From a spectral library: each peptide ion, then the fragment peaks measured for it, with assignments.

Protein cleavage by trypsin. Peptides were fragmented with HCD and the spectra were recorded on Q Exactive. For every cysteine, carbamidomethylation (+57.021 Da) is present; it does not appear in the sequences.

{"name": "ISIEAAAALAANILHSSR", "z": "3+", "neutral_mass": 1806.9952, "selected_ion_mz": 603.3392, "peakList": [[129.102, 9], [130.086, 3], [136.076, 7], [141.102, 2], [143.082, 6, "AA internal"], [147.113, 6], [157.134, 3, "AL-CO internal"], [169.097, 2], [173.128, 25, "a2"], [175.119, 9, "y1"], [183.113, 2, "b2-H2O"], [183.149, 6], [185.129, 7, "AL internal"], [185.165, 2], [201.087, 6, "EA internal"], [201.123, 36, "b2"], [204.135, 2], [211.145, 2], [214.119, 13, "AAA internal"], [215.129, 3], [215.139, 11, "IE-CO internal"], [217.137, 6], [227.175, 2, "IL internal"], [229.119, 2], [237.124, 2], [240.134, 2], [243.134, 12, "IE internal"], [245.069, 12], [251.151, 2, "LH internal"], [254.113, 3, "EAA-H2O internal"], [256.166, 6, "AAL internal"], [257.160, 2], [263.080, 6], [272.124, 3, "EAA internal"], [282.181, 2], [285.156, 6, "AAAA internal"], [294.182, 2], [296.197, 7, "b3-H2O"], [312.155, 2, "SIE-H2O internal"], [314.158, 2], [315.166, 2], [325.150, 3], [327.202, 6, "AAAL internal"], [330.166, 7, "SIE internal"], [341.146, 2], [343.161, 6, "EAAA internal"], [349.183, 9, "y3"], [353.219, 3], [383.192, 3], [396.189, 7], [398.240, 6], [401.204, 3, "SIEA internal"], [414.198, 7], [415.136, 3], [415.164, 100], [439.254, 2], [440.258, 2], [449.248, 3, "y8++"], [454.230, 3], [456.245, 2], [484.769, 3, "y9++"], [486.243, 16, "y4"], [495.257, 3], [512.282, 2], [525.269, 2], [527.283, 6], [541.310, 3, "y10++"], [576.827, 3, "y11++"], [598.323, 2], [599.326, 20, "y5"], [612.345, 8, "y12++"], [624.297, 2], [648.364, 2], [683.385, 6, "y14++"], [688.283, 2], [708.297, 2], [712.410, 5, "y6"], [739.325, 2], [747.905, 3, "y15++"], [763.362, 3], [779.338, 6], [804.949, 2], [810.365, 2], [826.450, 10, "y7"], [897.404, 2], [897.490, 29, "y8"], [951.503, 2, "y9-NH3"], [968.526, 31, "y9"], [980.497, 2], [1081.611, 20, "y10"], [1152.648, 12, "y11"], [1153.375, 2], [1223.689, 9, "y12"], [1294.738, 3], [1333.252, 2], [1365.771, 3, "y14"], [1387.714, 2], [1521.863, 2], [1698.436, 2], [1834.747, 2]]}
Probability correct: 0.99

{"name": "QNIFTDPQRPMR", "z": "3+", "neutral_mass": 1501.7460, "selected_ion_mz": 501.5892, "peakList": [[112.087, 2, "imm. R-NH3"], [115.087, 1], [120.081, 14, "imm. F"], [129.102, 4], [130.086, 1], [143.118, 1], [147.113, 1], [175.119, 8, "y1"], [176.107, 1], [181.061, 4], [183.113, 1], [183.149, 2], [187.144, 2], [197.103, 3], [198.087, 5], [200.139, 1], [201.123, 3], [209.056, 2], [221.128, 1], [225.098, 10, "b2-H2O"], [226.082, 6, "b2-NH3"], [226.118, 2, "PQ internal"], [233.165, 2], [243.108, 5, "b2"], [248.160, 1], [294.144, 8], [311.171, 5], [338.182, 3, "b3-H2O"], [339.166, 3, "b3-NH3"], [356.193, 1, "b3"], [382.218, 2, "PQR internal"], [384.202, 10, "y6-NH3++"], [388.194, 2], [392.715, 100, "y6++"], [403.211, 5, "y3"], [441.211, 2], [450.228, 3, "y7++"], [478.740, 1], [485.251, 1, "b4-H2O"], [495.585, 3, "precursor-H2O+++"], [542.287, 2, "y4-NH3"], [565.282, 2, "y9-H2O++"], [574.287, 22, "y9++"], [582.316, 1], [610.310, 2, "PQRPM internal"], [628.322, 1], [630.828, 7, "y10++"], [670.345, 2, "y5-NH3"], [687.850, 3, "y11++"], [701.323, 4, "b6-H2O"], [767.396, 4, "y6-NH3"], [775.384, 1], [784.423, 1, "y6"], [882.422, 1, "y7-NH3"]]}
Probability correct: 0.99

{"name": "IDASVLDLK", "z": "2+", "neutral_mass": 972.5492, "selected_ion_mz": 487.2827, "peakList": [[69.071, 3], [70.066, 4], [72.081, 11, "imm. V"], [74.061, 1], [84.045, 2], [84.081, 7, "imm. K-NH3"], [86.097, 100, "imm. L/I"], [87.056, 1], [88.040, 2, "imm. D"], [91.927, 2], [101.071, 1], [102.055, 3], [102.092, 2], [110.072, 2], [120.081, 50], [123.117, 2], [129.066, 2], [129.102, 9, "y1-H2O"], [130.065, 1], [130.086, 4, "y1-NH3"], [136.076, 4], [141.102, 2], [146.060, 1], [147.076, 2], [147.113, 9, "y1"], [157.061, 1], [157.133, 2], [159.077, 2, "AS internal"], [166.086, 3], [169.097, 2, "SV-H2O internal"], [175.071, 2], [175.119, 2], [183.113, 6], [185.128, 1], [185.165, 1], [186.124, 7], [187.071, 2, "DA internal"], [187.108, 3, "SV internal"], [189.087, 1], [197.129, 3], [199.180, 1], [200.139, 1], [201.123, 14, "a2"], [207.113, 2], [214.119, 2], [215.139, 3], [217.082, 1], [225.123, 1], [228.134, 1], [229.118, 16, "b2"], [235.108, 2], [240.134, 3, "ASV-H2O internal"], [256.093, 2, "DAS-H2O internal"], [258.145, 1, "ASV internal"], [260.197, 10, "y2"], [274.103, 1, "DAS internal"], [300.155, 2, "b3"], [304.129, 5], [313.154, 9], [328.187, 2, "VLD internal"], [355.160, 3], [373.172, 1, "DASV internal"], [375.224, 5, "y3"], [387.186, 1, "b4"], [415.219, 1, "SVLD internal"], [468.245, 1, "b5-H2O"], [587.376, 2, "y5"], [601.281, 1], [646.376, 1], [674.408, 3, "y6"], [745.446, 7, "y7"], [759.460, 2], [860.472, 7, "y8"]]}
Probability correct: 0.99